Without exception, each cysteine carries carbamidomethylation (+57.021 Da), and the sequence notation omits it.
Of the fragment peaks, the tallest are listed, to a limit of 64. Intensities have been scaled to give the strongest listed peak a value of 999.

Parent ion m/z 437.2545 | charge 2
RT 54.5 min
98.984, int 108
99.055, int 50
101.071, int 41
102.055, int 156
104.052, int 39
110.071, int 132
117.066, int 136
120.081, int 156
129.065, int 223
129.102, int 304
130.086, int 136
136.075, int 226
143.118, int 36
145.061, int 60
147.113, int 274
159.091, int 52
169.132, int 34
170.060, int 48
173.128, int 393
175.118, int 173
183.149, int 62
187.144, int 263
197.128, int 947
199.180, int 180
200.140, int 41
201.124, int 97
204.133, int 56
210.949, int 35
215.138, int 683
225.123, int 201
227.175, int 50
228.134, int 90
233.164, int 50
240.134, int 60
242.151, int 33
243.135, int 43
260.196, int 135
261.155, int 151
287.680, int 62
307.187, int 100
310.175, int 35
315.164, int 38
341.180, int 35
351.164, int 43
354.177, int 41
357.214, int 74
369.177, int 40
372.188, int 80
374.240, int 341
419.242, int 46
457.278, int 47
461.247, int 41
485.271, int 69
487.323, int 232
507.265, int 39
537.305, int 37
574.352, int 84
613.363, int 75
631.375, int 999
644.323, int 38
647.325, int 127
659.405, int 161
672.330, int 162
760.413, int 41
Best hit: EIGSINLK (confident)
Mods: none; Precursor error: -2.6 ppm; Bond coverage: 6 of 7; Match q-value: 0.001; Order not fixed by the main ion series: E1-I2
Annotated peaks: y6 631.375, a2 215.138, SI-CO internal 173.128, y3 374.240, y1-H2O 129.102, y1 147.113, y4 487.323, b2-H2O 225.123, a1 102.055, y1-NH3 130.086, GS-CO internal 117.066, y2 260.196, y6-H2O^2 307.187, SI internal 201.124, IN internal 228.134, y5 574.352, GSIN internal 372.188, y6-H2O 613.363, y3-NH3 357.214, y5^2 287.680, GS internal 145.061, b2 243.135, IN-CO internal 200.140, b4-H2O 369.177, SIN internal 315.164

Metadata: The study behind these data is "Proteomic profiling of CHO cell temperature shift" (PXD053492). Source species: Cricetulus griseus. The study asks how lowering culture temperature changes the proteome of a monoclonal antibody-producing CHO-K1 cell line. Shake-flask cultures were grown at 37 °C, and after 48 h some flasks were shifted to 31 °C while the others stayed at 37 °C. Cells were sampled for label-free LC-MS/MS proteomics. Sample conditions: strain: CHO-K1 (monoclonal antibody producing); material: cells; medium: SFM-II; treatment: 37 °C (no shift). The digest was prepared with trypsin. Mass spectrometer: Orbitrap Eclipse. Fragmentation method: HCD.